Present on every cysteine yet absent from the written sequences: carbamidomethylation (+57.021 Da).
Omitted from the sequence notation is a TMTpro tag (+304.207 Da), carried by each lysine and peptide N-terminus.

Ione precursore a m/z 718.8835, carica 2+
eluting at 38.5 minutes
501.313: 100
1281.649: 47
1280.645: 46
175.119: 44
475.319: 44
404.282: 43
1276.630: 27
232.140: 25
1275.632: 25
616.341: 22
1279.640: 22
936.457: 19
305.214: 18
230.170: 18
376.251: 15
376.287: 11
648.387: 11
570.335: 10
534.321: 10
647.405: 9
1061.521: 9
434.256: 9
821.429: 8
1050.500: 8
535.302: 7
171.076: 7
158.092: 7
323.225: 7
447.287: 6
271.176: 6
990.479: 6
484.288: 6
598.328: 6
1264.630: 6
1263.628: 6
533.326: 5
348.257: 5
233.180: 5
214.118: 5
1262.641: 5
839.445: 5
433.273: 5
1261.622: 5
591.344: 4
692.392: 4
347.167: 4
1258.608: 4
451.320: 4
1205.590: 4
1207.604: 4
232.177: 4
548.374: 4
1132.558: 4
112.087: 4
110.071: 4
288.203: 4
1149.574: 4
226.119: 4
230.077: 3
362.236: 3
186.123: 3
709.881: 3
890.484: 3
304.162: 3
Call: AASGTQ(+0.98)N(+0.98)NVLR
ID confidence: 99%
Modifications: deamidation on Q6 and deamidation on N7; Monoisotopic mass: 1435.7592 Da; Precursor mass error: -4.7 ppm; Matched intensity: 40%; Backbone bonds with an ion: 10 of 10; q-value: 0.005; Protein: Complement component C7 (C7, P10643); Taxon: Homo sapiens; Precursor neutral mass: 1435.752 Da; Residues the ladder does not order: none
What each peak is: 112.087 is imm R-NH3, 158.092 is y1-NH3, 175.119 is y1, 271.176 is y2-NH3, 288.203 is y2, 305.214 is tag ion, 348.257 is a1, 376.251 is b1, 447.287 is b2, 484.288 is y4-NH3, 501.313 is y4, 534.321 is b3, 591.344 is b4, 616.341 is y5, 692.392 is b5, 709.881 is precursor-H2O 2+, 821.429 is b6, 936.457 is b7, 990.479 is y9, 1050.500 is b8, 1061.521 is y10, 1149.574 is b9

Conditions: Sample organism: Homo sapiens. Digested with trypsin. Note that the data were acquired on Orbitrap Exploris 480 with HCD fragmentation.